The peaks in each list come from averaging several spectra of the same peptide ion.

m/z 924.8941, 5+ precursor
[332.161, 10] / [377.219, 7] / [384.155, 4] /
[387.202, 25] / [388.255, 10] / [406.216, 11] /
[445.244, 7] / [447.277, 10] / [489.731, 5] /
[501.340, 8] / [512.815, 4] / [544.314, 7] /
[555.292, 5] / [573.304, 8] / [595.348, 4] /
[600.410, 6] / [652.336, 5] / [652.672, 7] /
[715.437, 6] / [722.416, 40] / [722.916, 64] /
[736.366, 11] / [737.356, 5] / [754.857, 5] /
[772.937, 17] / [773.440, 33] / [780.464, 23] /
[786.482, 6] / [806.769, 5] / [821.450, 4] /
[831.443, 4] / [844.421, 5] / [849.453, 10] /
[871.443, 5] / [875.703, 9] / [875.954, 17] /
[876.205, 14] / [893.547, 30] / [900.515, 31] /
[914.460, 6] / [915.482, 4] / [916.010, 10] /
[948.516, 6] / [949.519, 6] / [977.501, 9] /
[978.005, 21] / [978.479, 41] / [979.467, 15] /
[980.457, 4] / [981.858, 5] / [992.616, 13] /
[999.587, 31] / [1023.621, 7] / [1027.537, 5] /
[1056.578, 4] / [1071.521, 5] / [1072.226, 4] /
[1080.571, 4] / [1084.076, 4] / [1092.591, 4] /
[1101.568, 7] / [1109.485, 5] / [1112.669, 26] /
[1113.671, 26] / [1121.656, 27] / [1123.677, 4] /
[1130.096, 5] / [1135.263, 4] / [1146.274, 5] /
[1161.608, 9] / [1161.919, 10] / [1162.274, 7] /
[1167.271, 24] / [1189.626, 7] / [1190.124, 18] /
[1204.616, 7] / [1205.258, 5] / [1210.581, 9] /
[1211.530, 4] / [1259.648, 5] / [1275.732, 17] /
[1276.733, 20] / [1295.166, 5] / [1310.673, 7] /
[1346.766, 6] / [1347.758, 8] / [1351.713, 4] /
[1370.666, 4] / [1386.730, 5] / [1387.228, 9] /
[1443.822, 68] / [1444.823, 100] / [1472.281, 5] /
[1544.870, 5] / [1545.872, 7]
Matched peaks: b9+ 893.55, b11+ 1121.66, y33+++ 1167.27, b8+ 780.46, b10+ 992.62, b19-H2O++ 916.01, b9++ 447.28, y25++ 13C 1387.23, y8-CH4SO+ 914.46, y11-CH4SO+ 1259.65, y8++ 489.73, y9+ 1109.49, y25++ 1386.73, y30+++ 1072.23, b17-NH3++ 831.44
Interpretation: GVLKPGVELVEPTSGNTGIALAYVAAARGYKLTLTMPETM[Oxidation]SIER
Est. probability: 0.60

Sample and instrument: In terms of species, the sample is from Escherichia coli. MS2 fragmentation method: HCD.